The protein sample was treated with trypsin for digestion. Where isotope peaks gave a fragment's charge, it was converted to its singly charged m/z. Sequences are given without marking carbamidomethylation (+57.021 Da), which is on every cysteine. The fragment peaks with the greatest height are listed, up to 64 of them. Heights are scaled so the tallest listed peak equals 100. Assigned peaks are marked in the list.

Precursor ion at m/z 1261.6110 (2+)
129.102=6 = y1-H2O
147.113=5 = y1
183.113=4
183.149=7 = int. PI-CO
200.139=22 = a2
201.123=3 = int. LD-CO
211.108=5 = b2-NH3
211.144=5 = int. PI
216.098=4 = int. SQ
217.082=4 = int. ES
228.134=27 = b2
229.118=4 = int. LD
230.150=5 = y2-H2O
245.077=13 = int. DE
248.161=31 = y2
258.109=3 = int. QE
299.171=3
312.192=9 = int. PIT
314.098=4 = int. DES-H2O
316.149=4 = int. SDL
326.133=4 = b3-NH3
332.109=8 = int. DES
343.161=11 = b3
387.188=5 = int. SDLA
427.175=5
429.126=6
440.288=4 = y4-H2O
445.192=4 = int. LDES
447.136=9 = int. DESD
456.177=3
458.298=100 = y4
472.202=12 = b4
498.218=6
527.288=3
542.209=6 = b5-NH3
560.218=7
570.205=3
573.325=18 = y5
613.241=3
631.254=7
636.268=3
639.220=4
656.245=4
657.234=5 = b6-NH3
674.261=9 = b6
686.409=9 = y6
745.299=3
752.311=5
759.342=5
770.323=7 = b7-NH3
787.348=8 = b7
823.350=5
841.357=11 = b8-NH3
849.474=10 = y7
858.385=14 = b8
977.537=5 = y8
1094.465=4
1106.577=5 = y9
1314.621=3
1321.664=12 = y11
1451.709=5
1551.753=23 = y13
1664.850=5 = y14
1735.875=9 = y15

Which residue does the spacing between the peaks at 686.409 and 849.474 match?
The gap amounts to 163.065; the matching residue is tyrosine (Y) at residue mass 163.063.

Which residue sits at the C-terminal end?
K, that is, lysine.

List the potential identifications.
#1 NLDESDLAITESQEQYLDPITK 0.99

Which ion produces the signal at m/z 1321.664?
m/z 1321.664 corresponds to y11, i.e. the last 11 residues (SQEQYLDPITK), charge 1+.

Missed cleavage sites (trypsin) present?
Zero.

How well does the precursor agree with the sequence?
Theory gives m/z 1261.6109; the error is then +0.1 ppm.